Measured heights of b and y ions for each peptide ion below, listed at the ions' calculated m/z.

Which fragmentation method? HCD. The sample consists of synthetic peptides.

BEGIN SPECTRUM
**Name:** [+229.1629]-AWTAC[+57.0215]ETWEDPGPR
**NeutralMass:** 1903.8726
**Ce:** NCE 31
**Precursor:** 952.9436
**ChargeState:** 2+
301.207|6 = b1
426.246|100 = y4
487.287|5 = b2
541.273|1 = y5
588.334|4 = b3
659.371|4 = b4
819.402|3 = b5
948.445|5 = b6
957.442|2 = y8
1049.492|4 = b7
1235.572|1 = b8
1246.516|1 = y10
1317.553|2 = y11
1364.614|3 = b9
1418.600|2 = y12
1479.641|30 = b10
1604.680|2 = y13
END SPECTRUM

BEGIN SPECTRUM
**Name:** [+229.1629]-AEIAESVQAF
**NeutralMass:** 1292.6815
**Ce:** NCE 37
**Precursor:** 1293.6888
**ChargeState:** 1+
166.086|2 = y1
301.207|21 = b1
430.250|100 = b2
543.334|53 = b3
614.371|53 = b4
743.414|67 = b5
830.446|59 = b6
929.514|10 = b7
1057.573|11 = b8
1128.610|1 = b9
END SPECTRUM

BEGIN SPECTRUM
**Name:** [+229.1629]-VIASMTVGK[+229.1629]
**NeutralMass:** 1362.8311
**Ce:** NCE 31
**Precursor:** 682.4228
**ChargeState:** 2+
329.239|92 = b1
376.276|57 = y1
433.297|49 = y2
442.323|60 = b2
513.360|51 = b3
532.366|20 = y3
600.392|27 = b4
633.413|35 = y4
731.432|23 = b5
764.454|19 = y5
832.480|30 = b6
851.486|48 = y6
922.523|68 = y7
931.548|21 = b7
988.570|18 = b8
1035.607|100 = y8
END SPECTRUM

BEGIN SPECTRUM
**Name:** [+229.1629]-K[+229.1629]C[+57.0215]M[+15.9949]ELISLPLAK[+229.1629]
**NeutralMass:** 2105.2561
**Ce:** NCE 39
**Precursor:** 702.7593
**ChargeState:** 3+
294.218|2 = b1^2
329.228|15 = y4^2
374.233|2 = b2^2
376.276|29 = y1
447.313|39 = y2
447.751|1 = b3^2
512.272|23 = b4^2
560.397|17 = y3
568.814|26 = b5^2
587.428|3 = b1
625.356|18 = b6^2
657.450|100 = y4
668.872|20 = b7^2
725.414|3 = b8^2
770.534|7 = y5
830.483|1 = b10^2
857.566|14 = y6
970.650|4 = y7
END SPECTRUM

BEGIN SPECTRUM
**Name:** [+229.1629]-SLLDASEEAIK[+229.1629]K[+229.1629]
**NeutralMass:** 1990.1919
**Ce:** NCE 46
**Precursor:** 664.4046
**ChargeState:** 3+
317.202|78 = b1
367.270|5 = y2^2
376.276|56 = y1
423.812|5 = y3^2
430.286|59 = b2
459.331|12 = y4^2
523.852|8 = y5^2
543.370|31 = b3
588.374|2 = y6^2
631.890|5 = y7^2
658.397|100 = b4
667.408|11 = y8^2
724.922|5 = y9^2
729.434|26 = b5
733.534|20 = y2
781.464|3 = y10^2
808.469|2 = b11^2
816.466|21 = b6
846.618|7 = y3
945.509|19 = b7
1046.697|3 = y5
1074.552|26 = b8
1145.589|18 = b9
1258.673|6 = b10
1262.772|4 = y7
1333.809|2 = y8
1448.836|3 = y9
END SPECTRUM

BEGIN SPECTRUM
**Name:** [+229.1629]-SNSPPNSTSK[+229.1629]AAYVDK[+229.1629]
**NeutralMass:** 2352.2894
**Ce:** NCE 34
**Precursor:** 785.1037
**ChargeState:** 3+
317.202|28 = b1
376.276|100 = y1
431.245|38 = b2
491.303|30 = y2
518.277|65 = b3
590.371|17 = y3
615.330|14 = b4
626.887|5 = y7^2
670.403|6 = y8^2
712.383|2 = b5
729.901|15 = b10^2
753.434|28 = y4
764.443|7 = y10^2
765.420|13 = b11^2
800.938|16 = b12^2
821.464|5 = y11^2
824.472|24 = y5
826.426|10 = b6
869.991|13 = y12^2
882.470|9 = b13^2
895.509|20 = y6
913.458|9 = b7
918.517|25 = y13^2
932.004|4 = b14^2
962.033|6 = y14^2
989.518|12 = b15^2
1014.505|7 = b8
1019.055|2 = y15^2
1101.537|6 = b9
1252.767|2 = y7
1339.799|2 = y8
1440.846|2 = y9
END SPECTRUM

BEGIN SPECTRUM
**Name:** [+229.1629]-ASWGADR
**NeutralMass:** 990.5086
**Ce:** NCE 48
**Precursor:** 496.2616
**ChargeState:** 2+
175.119|100 = y1
290.146|4 = y2
301.207|23 = b1
361.183|3 = y3
388.239|26 = b2
418.204|8 = y4
574.319|9 = b3
604.284|4 = y5
631.340|19 = b4
691.316|5 = y6
702.377|2 = b5
END SPECTRUM

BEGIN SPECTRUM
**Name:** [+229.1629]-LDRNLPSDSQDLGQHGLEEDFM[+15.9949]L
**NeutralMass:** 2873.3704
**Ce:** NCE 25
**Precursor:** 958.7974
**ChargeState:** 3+
279.137|29 = y2
421.258|8 = b5^2
426.206|12 = y3
458.281|4 = b2
570.814|67 = b8^2
678.359|8 = b10^2
735.873|62 = b11^2
792.415|21 = b12^2
820.926|12 = b13^2
841.509|4 = b5
884.955|46 = b14^2
953.484|100 = b15^2
969.423|4 = y8
981.995|12 = b16^2
1038.537|17 = b17^2
1103.058|12 = b18^2
1106.482|8 = y9
1140.621|4 = b8
1167.580|8 = b19^2
1225.093|21 = b20^2
1298.627|12 = b21^2
1404.646|8 = y12
1734.764|4 = y15
END SPECTRUM